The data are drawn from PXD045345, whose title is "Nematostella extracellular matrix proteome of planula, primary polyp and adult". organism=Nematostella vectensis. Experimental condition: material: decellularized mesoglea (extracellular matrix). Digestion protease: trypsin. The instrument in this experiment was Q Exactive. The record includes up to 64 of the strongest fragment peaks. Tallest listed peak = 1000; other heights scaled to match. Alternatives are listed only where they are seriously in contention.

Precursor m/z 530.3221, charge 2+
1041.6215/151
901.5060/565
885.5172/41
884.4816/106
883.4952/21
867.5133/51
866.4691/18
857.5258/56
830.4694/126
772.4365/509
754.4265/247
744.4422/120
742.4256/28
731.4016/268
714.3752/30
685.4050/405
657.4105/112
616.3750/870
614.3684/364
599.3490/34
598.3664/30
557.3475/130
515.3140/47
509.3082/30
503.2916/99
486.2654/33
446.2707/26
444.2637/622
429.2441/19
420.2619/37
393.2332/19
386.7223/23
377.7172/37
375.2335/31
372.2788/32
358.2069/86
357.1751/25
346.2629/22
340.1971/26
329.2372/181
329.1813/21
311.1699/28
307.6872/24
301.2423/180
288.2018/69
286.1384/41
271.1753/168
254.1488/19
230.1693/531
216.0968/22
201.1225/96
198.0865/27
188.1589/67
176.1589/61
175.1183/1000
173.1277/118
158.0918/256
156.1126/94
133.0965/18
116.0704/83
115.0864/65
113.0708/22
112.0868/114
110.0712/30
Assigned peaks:
| m/z | ion |
|---|---|
| 175.1183 | y1 |
| 288.2018 | y2 |
| 375.2335 | y3 |
| 446.2707 | y4 |
| 503.2916 | y5 |
| 616.3750 | y6 |
| 731.4016 | y7 |
| 329.2372 | b1 |
| 444.2637 | b2 |
| 557.3475 | b3 |
| 614.3684 | b4 |
| 685.4050 | b5 |
| 772.4365 | b6 |
| 885.5172 | b7 |
| 158.0918 | y1-NH3 |
| 271.1753 | y2-NH3 |
| 358.2069 | y3-NH3 |
| 429.2441 | y4-NH3 |
| 486.2654 | y5-NH3 |
| 598.3664 | y6-H2O |
| 599.3490 | y6-NH3 |
| 714.3752 | y7-NH3 |
| 754.4265 | b6-H2O |
| 867.5133 | b7-H2O |
| 301.2423 | a1 |
| 657.4105 | a5 |
| 744.4422 | a6 |
| 857.5258 | a7 |
| 173.1277 | internal SL-CO |
| 198.0865 | internal GAS-H2O |
| 201.1225 | internal SL |
| 216.0968 | internal GAS |
| 286.1384 | internal DLG |
| 329.1813 | internal LGAS |
| 357.1751 | internal DLGA |
| 112.0868 | imm R-NH3 |
| 230.1693 | tag ion |
Match: [TMT6plex]-VDLGASLR
P(correct): 0.99
Modifications: a TMT 6/10/11-plex tag on the N-terminus
Monoisotopic mass: 1058.6287 Da
Mass error: +0.9 ppm
Explained intensity: 80%
Measured neutral mass: 1058.630 Da